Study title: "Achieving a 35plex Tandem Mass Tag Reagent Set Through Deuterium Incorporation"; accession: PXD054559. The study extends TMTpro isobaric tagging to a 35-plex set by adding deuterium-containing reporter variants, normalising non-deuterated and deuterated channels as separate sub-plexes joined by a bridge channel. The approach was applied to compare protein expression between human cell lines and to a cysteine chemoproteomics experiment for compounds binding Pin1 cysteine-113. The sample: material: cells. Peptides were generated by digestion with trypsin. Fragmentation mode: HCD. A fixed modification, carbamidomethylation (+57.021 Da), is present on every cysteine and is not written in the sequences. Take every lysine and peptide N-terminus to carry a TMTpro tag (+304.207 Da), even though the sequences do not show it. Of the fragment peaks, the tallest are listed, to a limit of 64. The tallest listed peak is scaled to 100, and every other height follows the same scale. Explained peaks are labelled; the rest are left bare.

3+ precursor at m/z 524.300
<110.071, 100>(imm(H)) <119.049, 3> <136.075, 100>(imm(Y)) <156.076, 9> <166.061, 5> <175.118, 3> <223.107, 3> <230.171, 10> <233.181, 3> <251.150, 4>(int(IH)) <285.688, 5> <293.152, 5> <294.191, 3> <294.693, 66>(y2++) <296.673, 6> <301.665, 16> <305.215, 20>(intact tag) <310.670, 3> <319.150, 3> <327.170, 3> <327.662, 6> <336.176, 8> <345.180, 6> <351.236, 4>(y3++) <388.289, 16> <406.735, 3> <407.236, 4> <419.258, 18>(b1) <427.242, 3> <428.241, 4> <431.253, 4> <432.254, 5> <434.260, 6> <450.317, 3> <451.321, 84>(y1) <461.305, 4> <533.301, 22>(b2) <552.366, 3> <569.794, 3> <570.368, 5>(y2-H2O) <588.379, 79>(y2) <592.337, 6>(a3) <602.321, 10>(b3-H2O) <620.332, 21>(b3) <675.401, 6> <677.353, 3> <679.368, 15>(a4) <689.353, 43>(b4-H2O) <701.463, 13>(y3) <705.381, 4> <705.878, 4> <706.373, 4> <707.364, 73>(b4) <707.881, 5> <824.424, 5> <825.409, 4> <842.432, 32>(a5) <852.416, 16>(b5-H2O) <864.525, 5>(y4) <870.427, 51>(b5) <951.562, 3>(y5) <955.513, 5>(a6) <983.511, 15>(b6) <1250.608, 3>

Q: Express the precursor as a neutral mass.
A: The m/z less the proton mass (1.00728), all multiplied by 3, is 1569.878 Da.

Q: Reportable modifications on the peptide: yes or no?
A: No.

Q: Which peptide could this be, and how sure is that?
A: NNSSYIHK (0.99)

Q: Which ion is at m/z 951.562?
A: Ion y5 is the peak at m/z 951.562: the last 5 residues (SYIHK), charge 1+.